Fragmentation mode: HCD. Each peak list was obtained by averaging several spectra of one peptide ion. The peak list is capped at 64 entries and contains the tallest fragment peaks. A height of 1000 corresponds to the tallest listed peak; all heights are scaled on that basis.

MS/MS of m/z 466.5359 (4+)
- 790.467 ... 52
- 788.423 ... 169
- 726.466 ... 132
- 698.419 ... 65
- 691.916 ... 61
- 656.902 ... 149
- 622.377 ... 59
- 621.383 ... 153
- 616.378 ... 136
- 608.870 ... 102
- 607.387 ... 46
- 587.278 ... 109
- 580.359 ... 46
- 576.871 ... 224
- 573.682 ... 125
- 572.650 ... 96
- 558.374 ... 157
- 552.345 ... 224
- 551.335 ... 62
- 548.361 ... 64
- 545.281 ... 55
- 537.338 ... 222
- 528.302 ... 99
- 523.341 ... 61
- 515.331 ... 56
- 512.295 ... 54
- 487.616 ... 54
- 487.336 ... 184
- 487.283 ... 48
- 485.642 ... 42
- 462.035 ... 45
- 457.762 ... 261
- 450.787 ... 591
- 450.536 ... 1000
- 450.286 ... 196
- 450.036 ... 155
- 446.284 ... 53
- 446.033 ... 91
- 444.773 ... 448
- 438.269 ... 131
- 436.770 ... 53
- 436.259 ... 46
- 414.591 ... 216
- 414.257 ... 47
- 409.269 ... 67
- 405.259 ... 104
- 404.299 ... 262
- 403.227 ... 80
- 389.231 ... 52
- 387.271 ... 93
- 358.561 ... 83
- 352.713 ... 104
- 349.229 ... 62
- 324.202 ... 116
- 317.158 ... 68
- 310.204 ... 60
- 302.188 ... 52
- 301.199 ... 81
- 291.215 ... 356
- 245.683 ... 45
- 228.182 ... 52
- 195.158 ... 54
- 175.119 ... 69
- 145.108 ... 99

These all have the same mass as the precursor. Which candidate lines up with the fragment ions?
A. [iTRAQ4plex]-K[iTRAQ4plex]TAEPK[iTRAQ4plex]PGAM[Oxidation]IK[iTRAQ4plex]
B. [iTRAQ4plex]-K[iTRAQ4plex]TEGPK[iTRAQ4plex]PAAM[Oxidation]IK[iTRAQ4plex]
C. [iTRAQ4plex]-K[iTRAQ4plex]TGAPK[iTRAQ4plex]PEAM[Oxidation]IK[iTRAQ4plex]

B: [iTRAQ4plex]-K[iTRAQ4plex]TEGPK[iTRAQ4plex]PAAM[Oxidation]IK[iTRAQ4plex]. b and y ions matched to peaks: 9 for A, 16 for B and 9 for C.

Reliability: secure
Fragment assignments: 291.22 (y1) | 404.30 (y2) | 551.34 (y3) | 622.38 (y4) | 790.47 (y6) | 580.36 (y8 2+) | 608.87 (y9 2+) | 324.20 (b3 2+) | 352.71 (b4 2+) | 537.34 (b6 2+) | 358.56 (b6 3+) | 621.38 (b8 2+) | 414.59 (b8 3+) | 656.90 (b9 2+) | 438.27 (b9 3+) | 487.28 (b10 3+) | 387.27 (y2-NH3) | 487.34 (y3-CH4SO) | 558.37 (y4-CH4SO) | 726.47 (y6-CH4SO) | 548.36 (y8-CH4SO 2+) | 576.87 (y9-CH4SO 2+) | 450.54 (p-CH4SO 4+) | 462.04 (p-H2O 4+) | 145.11 (tag ion) | 450.79 (p-CH4SO 4+ M+1) | 487.62 (b10 3+ M+1)